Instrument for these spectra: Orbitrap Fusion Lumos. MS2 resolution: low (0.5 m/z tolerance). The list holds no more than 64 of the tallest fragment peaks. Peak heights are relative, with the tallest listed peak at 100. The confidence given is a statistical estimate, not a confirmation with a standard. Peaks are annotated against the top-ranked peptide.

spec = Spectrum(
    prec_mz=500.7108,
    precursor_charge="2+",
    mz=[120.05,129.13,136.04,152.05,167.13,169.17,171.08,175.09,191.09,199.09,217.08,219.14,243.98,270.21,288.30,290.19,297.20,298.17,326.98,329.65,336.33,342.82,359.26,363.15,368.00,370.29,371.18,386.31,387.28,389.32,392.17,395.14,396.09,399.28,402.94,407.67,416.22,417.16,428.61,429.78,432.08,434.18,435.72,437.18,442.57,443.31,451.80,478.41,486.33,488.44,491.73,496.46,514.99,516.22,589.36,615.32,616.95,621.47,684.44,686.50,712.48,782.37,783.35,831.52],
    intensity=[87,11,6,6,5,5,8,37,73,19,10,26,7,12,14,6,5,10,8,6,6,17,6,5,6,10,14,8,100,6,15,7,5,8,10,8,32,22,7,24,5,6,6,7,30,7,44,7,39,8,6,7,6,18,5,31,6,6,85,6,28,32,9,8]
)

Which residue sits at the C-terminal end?
R = arginine.

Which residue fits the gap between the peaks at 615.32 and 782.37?
The residue mass of serine (S) with phosphorylation is 167.00, which matches the gap of 167.05.

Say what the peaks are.
y1 +R (175.09), y2 +D (290.19), y3 +P (387.28), y4 +V (486.33), y5 +E (615.32), y6 +S(+79.97) (782.37), b2 +AF (219.14), b3 +S(+79.97) (386.31), y3-NH3 (370.29), y6-H3PO4 (684.44), y6-H3PO4²⁺ (342.82), y7-H3PO4 (831.52), y7-H3PO4²⁺ (416.22), b3-H3PO4 (288.30), b5-H3PO4 (516.22), a2 (191.09), precursor-H3PO4²⁺ (451.80), precursor-H2O²⁺ (491.73), imm(F) (120.05), y6 isotope (783.35)

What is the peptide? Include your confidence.
#1 AFS(+79.97)EVPDR: confident

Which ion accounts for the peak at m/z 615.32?
The signal at m/z 615.32 is annotated y5: the last 5 residues (EVPDR), charge 1+.